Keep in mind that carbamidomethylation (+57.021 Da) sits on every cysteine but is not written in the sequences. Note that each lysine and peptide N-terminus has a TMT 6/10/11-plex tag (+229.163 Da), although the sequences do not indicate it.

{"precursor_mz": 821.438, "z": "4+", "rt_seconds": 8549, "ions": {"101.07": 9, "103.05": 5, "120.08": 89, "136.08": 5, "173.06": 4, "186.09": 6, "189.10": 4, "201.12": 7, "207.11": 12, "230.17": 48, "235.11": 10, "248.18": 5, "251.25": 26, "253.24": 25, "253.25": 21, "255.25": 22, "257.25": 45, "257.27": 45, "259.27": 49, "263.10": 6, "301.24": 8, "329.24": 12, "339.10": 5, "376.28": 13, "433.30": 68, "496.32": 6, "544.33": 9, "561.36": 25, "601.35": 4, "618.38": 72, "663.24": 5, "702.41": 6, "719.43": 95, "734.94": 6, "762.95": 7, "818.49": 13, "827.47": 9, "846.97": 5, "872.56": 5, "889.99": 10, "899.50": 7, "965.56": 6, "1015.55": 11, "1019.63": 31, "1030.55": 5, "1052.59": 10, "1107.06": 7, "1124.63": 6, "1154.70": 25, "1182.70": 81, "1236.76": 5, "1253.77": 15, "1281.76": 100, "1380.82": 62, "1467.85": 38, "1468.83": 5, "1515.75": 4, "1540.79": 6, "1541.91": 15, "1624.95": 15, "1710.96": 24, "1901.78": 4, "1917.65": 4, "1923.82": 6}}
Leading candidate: VGKEFYVVSGQGSFDGDSFVTGQGK
Match confidence: 99%
Modifications: only the fixed ones | Theoretical neutral mass: 3281.7177 Da | Bonds covered: 16 of 24 | Stretches of unproven order: G2-E4, Q11-D17
Assignments: [(376.28, "y1"), (433.30, "y2"), (561.36, "y3"), (618.38, "y4"), (719.43, "y5"), (818.49, "y6"), (965.56, "y7"), (1052.59, "y8"), (329.24, "b1"), (872.56, "b4"), (1019.63, "b5"), (1182.70, "b6"), (1281.76, "b7"), (1380.82, "b8"), (1467.85, "b9"), (762.95, "b10++"), (544.33, "y3-NH3"), (601.35, "y4-NH3"), (702.41, "y5-NH3"), (846.97, "b12-NH3++"), (889.99, "b13-H2O++"), (1107.06, "b17-H2O++"), (301.24, "a1"), (1154.70, "a6"), (1253.77, "a7"), (173.06, "int DG"), (186.09, "int GQ"), (201.12, "int VT"), (207.11, "int SF-CO"), (235.11, "int SF"), (263.10, "int FD"), (101.07, "Q immonium"), (120.08, "F immonium"), (136.08, "Y immonium"), (230.17, "whole tag")]

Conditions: In terms of species, the sample is from Mytilus galloprovincialis. Sample conditions: material: oocytes; multiplexed conditions: seawater control, DMSO 1.5 M, ethylene glycol 1.5 M, each cryoprotectant with flash freezing or monitored slow freezing; fraction: 6. The digest was prepared with trypsin. Acquisition instrument: LTQ Orbitrap Elite.